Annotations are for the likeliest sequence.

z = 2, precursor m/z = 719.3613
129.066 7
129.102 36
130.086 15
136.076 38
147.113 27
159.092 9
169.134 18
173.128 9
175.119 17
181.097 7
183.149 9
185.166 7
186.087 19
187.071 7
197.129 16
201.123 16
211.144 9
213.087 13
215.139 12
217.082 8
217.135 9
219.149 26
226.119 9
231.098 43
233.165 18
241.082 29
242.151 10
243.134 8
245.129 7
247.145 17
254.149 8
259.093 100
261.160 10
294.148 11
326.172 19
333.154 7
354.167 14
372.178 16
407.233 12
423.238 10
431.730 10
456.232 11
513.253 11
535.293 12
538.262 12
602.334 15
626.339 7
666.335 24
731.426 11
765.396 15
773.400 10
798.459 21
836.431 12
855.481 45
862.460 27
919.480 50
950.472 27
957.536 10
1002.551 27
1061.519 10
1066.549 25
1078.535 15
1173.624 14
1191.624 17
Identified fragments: y1 +K = 147.113 | y2 +M(+15.99) = 294.148 | y3 +I = 407.233 | y4 +Q = 535.293 | y5 +M = 666.335 | y6 +V = 765.396 | y7 +P = 862.460 | y7^2+ = 431.730 | y8 +G = 919.480 | y9 +F = 1066.549 | b2 +EE = 259.093 | b3 +I = 372.178 | y1-H2O = 129.102 | y1-NH3 = 130.086 | y5-CH4SO = 602.334 | y7-CH4SO = 798.459 | y8-CH4SO = 855.481 | y9-CH4SO = 1002.551 | b2-H2O = 241.082 | b3-H2O = 354.167 | a2 = 231.098 | int GPV = 254.149 | int PVMQ = 456.232
Leading candidate: EEIFGPVMQIM(+15.99)K (prob. 0.99)
Modified residues: oxidation on M11 | Calculated mass: 1436.7044 Da | Mass error: +2.6 ppm | Backbone bonds with an ion: 10 of 11 | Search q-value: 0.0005 | Order taken from the database: none

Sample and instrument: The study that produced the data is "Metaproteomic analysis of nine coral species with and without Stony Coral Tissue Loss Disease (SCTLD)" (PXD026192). Sample conditions: organism: Pseudodiploria clivosa; material: coral nubbin (tissue with skeleton). The protease used was trypsin. The mass spectrometer was Orbitrap Fusion Lumos.